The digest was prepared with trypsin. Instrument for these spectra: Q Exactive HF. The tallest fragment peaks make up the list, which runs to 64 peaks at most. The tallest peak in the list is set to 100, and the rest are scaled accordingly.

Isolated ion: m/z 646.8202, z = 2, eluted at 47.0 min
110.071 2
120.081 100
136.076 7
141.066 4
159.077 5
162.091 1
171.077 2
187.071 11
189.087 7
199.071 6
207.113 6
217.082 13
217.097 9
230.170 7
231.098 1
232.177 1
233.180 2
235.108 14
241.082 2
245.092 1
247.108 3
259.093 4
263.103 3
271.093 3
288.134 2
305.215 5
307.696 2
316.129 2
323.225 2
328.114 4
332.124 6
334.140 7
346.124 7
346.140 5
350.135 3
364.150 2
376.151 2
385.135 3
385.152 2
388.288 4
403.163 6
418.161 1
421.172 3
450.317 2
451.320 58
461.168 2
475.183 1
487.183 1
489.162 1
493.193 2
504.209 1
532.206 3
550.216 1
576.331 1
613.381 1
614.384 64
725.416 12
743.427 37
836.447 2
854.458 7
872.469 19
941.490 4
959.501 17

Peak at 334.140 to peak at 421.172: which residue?
Measured gap 87.032 versus residue mass 87.032: a match to serine (S).

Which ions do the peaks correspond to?
451.320 [y1] | 614.384 [y2] | 743.427 [y3] | 872.469 [y4] | 959.501 [y5] | 187.071 [b2] | 334.140 [b3] | 421.172 [b4] | 550.216 [b5] | 725.416 [y3-H2O] | 854.458 [y4-H2O] | 941.490 [y5-H2O] | 316.129 [b3-H2O] | 403.163 [b4-H2O] | 532.206 [b5-H2O] | 159.077 [a2] | 189.087 [int(SE-CO)] | 199.071 [int(SE-H2O)] | 207.113 [int(FS-CO)] | 217.082 [int(SE)] | 217.097 [int(FS-H2O)] | 231.098 [int(EE-CO)] | 235.108 [int(FS)] | 241.082 [int(EE-H2O)] | 259.093 [int(EE)] | 263.103 [int(DF)] | 328.114 [int(SEE-H2O)] | 332.124 [int(DFS-H2O)] | 346.124 [int(SEE)] | 346.140 [int(FSE-H2O)] | 350.135 [int(DFS)] | 364.150 [int(FSE)] | 493.193 [int(FSEE)] | 120.081 [imm F] | 136.076 [imm Y] | 305.215 [cleaved tag]

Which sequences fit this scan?
ADFSEEYK(+304.21)
ID confidence: high

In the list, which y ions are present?
y1, y2, y3, y4 and y5.

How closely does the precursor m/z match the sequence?
The calculated m/z is 646.8201, so the error is +0.1 ppm.